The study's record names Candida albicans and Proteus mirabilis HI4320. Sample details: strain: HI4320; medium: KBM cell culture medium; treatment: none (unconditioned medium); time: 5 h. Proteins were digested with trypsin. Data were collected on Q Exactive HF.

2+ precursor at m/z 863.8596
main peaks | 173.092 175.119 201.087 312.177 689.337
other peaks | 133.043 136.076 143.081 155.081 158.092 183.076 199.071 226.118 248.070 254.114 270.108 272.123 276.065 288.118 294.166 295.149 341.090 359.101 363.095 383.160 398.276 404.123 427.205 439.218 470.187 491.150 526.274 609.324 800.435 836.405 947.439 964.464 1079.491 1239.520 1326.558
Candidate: EAAESC(cam)DQFYVN(deam)HR (99%)
PTMs: carbamidomethylation on C6 and deamidation on N12
Formula: C72H103N21O27S
Calculated monoisotopic mass: 1725.7053 Da
Precursor error: -0.4 ppm
Share of listed intensity explained: 89%
Cleavages seen: 12 of 13
Protein: Small ribosomal subunit protein uS2 (rpsB, B4F2D3)
Location: 82-95
Residues the ladder does not order: E1-A2
Peaks accounted for:
immonium C(cam): 133.04
immonium Y: 136.08
internal AA: 143.08
y1-NH3: 158.09
a2: 173.09
y1: 175.12
b2-H2O: 183.08
b2: 201.09
internal SC(cam): 248.07
b3-H2O: 254.11
internal AES-H2O: 270.11
b3: 272.12
internal C(cam)D: 276.07
internal AES: 288.12
y2-H2O: 294.17
y2-NH3: 295.15
y2: 312.18
internal SC(cam)D: 363.10
b4-H2O: 383.16
internal C(cam)DQ: 404.12
y3: 427.21
b5-H2O: 470.19
y4: 526.27
y5: 689.34
y6: 836.41
y7-NH3: 947.44
y7: 964.46
y8: 1079.49
y9: 1239.52
y10: 1326.56